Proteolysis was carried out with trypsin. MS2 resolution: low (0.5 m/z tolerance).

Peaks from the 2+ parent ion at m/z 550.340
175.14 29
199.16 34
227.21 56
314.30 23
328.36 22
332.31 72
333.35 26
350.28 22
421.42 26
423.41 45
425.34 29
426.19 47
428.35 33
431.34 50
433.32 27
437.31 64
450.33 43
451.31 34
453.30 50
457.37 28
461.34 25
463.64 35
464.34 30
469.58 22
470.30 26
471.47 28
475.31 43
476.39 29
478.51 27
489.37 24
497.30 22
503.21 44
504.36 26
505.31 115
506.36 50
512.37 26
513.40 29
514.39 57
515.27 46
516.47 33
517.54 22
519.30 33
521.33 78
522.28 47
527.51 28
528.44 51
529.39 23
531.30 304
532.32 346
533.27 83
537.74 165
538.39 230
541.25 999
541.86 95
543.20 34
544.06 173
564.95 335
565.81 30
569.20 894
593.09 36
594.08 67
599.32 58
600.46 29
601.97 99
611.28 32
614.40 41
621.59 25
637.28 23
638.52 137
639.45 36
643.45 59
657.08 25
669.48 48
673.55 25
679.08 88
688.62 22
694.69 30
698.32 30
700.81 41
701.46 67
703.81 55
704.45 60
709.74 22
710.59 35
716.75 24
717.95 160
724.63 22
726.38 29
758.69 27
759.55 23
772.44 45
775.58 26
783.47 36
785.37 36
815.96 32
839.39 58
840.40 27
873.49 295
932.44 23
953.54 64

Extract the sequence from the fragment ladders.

Neutral mass 1098.665 Da (precursor m/z 550.340, 2+).

y ladder as read from the C-terminus, with water plus a proton (19.018) as the base:
y? 431.34: +412.32 = an open gap
y? 544.06: +112.72 = L/I
y? 643.45: +99.39 = V
y? 772.44: +128.99 = E
y? 873.49: +101.05 = T
The whole peptide (MH+) lies 226.18 above the last y ion, matching a gap consistent with E + P, or L/I + L/I

With a proton (1.007) as the starting point, the b ladder from the N-terminus reads:
b2 227.21: +226.20 = a gap consistent with E + P, or L/I + L/I
b3 328.36: +101.15 = T
b4 457.37: +129.01 = E
b6 669.48: +212.11 = a gap consistent with D + P, or L/I + V
b7 783.47: +113.99 = N
b9 953.54: +170.07 = a gap consistent with A + V, or G + L/I
Going from the last b ion to the whole peptide (MH+ minus water): 128.12 = K/Q

Putting the steps together: (226.20 Da)TEVLN(170.07 Da)(K/Q). This is not a full sequence. I and L are not distinguished.

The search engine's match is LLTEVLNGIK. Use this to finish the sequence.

LL weighs 226.168, for the gap of 226.20.
GI weighs 170.106, for the gap of 170.07.
Total: 1098.665 Da calculated, 1098.665 Da from the precursor.

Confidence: 99%
Matched peaks:
541.25,precursor-H2O++
873.49,y8+
538.39,b5-H2O+
544.06,y5+
953.54,b9+
643.45,y6+
227.21,b2+
431.34,y4+
669.48,b6+
772.44,y7+
783.47,b7+
199.16,a2+
457.37,b4+
328.36,b3+